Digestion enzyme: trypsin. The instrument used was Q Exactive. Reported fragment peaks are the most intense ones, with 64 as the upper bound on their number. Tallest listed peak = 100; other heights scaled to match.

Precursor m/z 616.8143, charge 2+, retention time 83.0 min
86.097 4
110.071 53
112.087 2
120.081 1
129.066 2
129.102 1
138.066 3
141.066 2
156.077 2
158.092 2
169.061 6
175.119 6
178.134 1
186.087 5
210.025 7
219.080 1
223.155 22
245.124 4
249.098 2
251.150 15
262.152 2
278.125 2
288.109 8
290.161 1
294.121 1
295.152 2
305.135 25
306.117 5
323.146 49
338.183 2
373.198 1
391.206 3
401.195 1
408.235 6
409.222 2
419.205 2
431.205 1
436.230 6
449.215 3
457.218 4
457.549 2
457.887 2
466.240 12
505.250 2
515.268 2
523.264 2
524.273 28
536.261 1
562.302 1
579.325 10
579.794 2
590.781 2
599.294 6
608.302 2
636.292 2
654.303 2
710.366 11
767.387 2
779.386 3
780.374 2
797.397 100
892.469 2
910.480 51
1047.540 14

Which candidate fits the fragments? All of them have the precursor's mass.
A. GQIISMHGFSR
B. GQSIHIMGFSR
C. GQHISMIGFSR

The answer is C.

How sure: 99%
Assignments:
mz,ion
175.119,y1
262.152,y2
409.222,y3
466.240,y4
579.325,y5
710.366,y6
797.397,y7
910.480,y8
1047.540,y9
524.273,y9(2+)
186.087,b2
323.146,b3
436.230,b4
523.264,b5
654.303,b6
767.387,b7
245.124,y2-NH3
391.206,y3-H2O
449.215,y4-NH3
562.302,y5-NH3
779.386,y7-H2O
780.374,y7-NH3
892.469,y8-H2O
515.268,y9-H2O(2+)
579.794,y10-NH3(2+)
169.061,b2-NH3
305.135,b3-H2O
306.117,b3-NH3
419.205,b4-NH3
505.250,b5-H2O
636.292,b6-H2O
158.092,a2
295.152,a3
408.235,a4
608.302,p-NH3(2+)
219.080,internal SM
223.155,internal HI-CO
251.150,internal HI
338.183,internal HIS
86.097,imm L/I
110.071,imm H
112.087,imm R-NH3
120.081,imm F